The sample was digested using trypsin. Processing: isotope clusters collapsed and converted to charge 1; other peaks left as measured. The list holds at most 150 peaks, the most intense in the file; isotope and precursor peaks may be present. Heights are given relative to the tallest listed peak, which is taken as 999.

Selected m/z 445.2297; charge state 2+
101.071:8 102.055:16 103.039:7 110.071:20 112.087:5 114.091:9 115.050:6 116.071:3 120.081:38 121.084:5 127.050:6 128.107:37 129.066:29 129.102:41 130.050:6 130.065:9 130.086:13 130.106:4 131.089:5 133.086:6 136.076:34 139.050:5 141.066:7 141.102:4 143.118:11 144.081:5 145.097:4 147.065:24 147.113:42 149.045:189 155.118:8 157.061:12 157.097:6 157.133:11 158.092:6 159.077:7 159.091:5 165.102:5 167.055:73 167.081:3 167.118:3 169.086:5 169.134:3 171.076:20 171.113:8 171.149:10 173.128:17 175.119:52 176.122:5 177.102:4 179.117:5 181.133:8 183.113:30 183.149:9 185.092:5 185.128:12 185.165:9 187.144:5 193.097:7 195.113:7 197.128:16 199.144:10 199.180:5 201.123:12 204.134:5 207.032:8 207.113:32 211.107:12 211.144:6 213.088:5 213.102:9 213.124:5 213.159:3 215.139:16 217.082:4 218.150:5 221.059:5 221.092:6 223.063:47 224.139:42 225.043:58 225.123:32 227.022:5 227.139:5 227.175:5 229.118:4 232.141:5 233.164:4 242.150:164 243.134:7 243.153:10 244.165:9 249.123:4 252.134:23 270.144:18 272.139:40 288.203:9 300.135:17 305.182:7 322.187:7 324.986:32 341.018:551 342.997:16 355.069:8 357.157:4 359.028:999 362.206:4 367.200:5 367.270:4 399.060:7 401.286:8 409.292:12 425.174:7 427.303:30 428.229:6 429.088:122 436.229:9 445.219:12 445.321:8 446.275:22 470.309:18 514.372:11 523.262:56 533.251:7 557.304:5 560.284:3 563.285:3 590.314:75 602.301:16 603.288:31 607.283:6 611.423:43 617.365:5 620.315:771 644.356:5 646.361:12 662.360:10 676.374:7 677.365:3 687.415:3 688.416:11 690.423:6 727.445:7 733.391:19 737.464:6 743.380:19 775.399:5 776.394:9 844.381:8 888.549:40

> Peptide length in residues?
Its length is 7 residues.

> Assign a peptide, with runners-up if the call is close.
(ac)-NLPSNFR
Match confidence: 85%

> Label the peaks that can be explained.
620.315 is y5+, 242.150 is a2+, 523.262 is y4+, 175.119 is y1+, 120.081 is F immonium, 603.288 is y5-NH3+, 129.066 is a1+, 252.134 is b2-H2O+, 270.144 is b2+, 602.301 is y5-H2O+, 157.061 is b1+, 243.153 is a2+ iso1, 436.229 is y3+, 322.187 is y2+, 158.092 is y1-NH3+, 112.087 is R-NH3 immonium, 121.084 is F immonium iso1, 367.200 is b3+, 176.122 is y1+ iso1